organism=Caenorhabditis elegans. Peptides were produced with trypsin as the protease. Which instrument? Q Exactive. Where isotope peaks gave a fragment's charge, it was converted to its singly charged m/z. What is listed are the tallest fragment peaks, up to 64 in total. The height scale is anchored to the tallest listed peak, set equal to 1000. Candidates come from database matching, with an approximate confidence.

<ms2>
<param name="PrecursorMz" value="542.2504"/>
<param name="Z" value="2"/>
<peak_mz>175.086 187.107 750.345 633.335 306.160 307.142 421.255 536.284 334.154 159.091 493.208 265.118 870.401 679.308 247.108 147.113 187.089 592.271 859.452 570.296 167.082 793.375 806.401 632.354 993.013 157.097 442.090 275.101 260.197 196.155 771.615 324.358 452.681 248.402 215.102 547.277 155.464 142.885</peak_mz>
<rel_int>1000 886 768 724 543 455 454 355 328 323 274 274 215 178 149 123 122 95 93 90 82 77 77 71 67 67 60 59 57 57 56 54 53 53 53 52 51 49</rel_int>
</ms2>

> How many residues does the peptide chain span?
Residue count: 9.

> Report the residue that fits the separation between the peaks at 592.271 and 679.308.
The spacing comes out at 87.037. That corresponds to serine (S), residue mass 87.032.

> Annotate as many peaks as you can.
147.11: y1 +K, 307.14: y2 +C[Carbamidomethyl], 493.21: y4 +GE, 247.11: y4++, 592.27: y5 +V, 679.31: y6 +S, 750.35: y7 +A, 334.15: b2 +FW, 306.16: a2, 159.09: imm W

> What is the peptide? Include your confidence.
FWASVGEC[Carbamidomethyl]K 99%